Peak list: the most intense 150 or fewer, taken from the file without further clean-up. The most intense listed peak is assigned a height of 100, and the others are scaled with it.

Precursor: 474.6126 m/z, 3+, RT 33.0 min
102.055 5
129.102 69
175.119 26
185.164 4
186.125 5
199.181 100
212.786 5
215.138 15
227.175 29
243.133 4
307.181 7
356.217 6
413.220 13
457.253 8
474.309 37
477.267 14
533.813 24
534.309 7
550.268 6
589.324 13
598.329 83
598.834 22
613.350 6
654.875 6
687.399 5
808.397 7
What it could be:
1. LIEIKPDRGPGAR	secure
PTMs: none | Elemental formula: C62H108N20O18 | Error: +0.6 ppm | Explained intensity: 74% | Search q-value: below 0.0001 | Measured neutral mass: 1420.816 Da | Order not shown by the fragments: P6-D7, G9-A12
Matched peaks:
ion	m/z
immonium E	102.06
y_1+	175.12
a_2+	199.18
int. IE-CO	215.14
b_2+	227.18
int. IE	243.13
y_6++	307.18
b_3+	356.22
y_8++	413.22
y_5+	457.25
y_9++	477.27
y_10++	533.81
y_11-H2O++	589.32
y_11++	598.33
y_11++ 13C	598.83
y_6+	613.35
y_12++	654.88
y_8-NH3+	808.40

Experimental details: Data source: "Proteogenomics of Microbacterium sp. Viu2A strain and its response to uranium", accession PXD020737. Taxon: Microbacterium sp. Recorded for this sample: strain: Viu2A. The peptides result from digestion with trypsin. Spectra from Q Exactive HF.